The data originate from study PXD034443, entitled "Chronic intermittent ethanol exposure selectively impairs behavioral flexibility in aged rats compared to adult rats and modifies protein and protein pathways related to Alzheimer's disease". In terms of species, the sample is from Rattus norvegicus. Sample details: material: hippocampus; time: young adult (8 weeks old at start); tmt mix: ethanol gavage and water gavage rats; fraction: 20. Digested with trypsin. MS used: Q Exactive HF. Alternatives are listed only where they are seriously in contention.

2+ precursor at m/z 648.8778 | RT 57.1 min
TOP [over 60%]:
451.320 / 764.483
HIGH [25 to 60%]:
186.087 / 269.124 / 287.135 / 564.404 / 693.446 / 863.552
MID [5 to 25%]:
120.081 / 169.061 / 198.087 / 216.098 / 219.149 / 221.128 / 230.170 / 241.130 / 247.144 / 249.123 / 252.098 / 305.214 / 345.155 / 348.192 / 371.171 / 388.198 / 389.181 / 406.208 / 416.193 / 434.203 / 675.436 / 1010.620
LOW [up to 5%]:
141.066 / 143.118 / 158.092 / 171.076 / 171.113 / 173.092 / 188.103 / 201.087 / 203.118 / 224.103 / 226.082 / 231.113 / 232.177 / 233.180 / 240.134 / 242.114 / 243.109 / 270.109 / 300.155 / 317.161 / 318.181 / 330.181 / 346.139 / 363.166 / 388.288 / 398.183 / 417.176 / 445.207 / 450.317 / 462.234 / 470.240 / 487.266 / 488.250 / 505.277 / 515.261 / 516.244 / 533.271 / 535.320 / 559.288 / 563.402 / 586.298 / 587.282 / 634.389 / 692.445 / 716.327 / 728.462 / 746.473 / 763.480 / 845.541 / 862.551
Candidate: ANTFVAELK[+304.2071]
Confidence: confident
Modifications: a TMTpro tag on K9; Chemical formula: C53[13C]7H98N12[15N]2O17; Calculated monoisotopic mass: 1295.7410 Da; Matched intensity: 85%; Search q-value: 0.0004; Observed mass: 1295.741 Da
Assigned peaks: y1 (451.320); y2 (564.404); y3 (693.446); y4 (764.483); y5 (863.552); y6 (1010.620); b2 (186.087); b3 (287.135); b4 (434.203); b5 (533.271); y3-H2O (675.436); y4-H2O (746.473); y5-H2O (845.541); b2-NH3 (169.061); b3-H2O (269.124); b3-NH3 (270.109); b4-H2O (416.193); b4-NH3 (417.176); b5-H2O (515.261); b5-NH3 (516.244); b6-H2O (586.298); b6-NH3 (587.282); b7-NH3 (716.327); a2 (158.092); a4 (406.208); a5 (505.277); int VA-CO (143.118); int VA (171.113); int AE-CO (173.092); int NT-CO (188.103); int NT-H2O (198.087); int AE (201.087); int NT (216.098); int FV-CO (219.149); int TF-CO (221.128); int TF-H2O (231.113); int FV (247.144); int TF (249.123); int VAE (300.155); int FVA (318.181); int TFV-H2O (330.181); int NTF-H2O (345.155); int TFV (348.192); int NTF (363.166); int NTFV (462.234); immonium F (120.081); cleaved tag (305.214)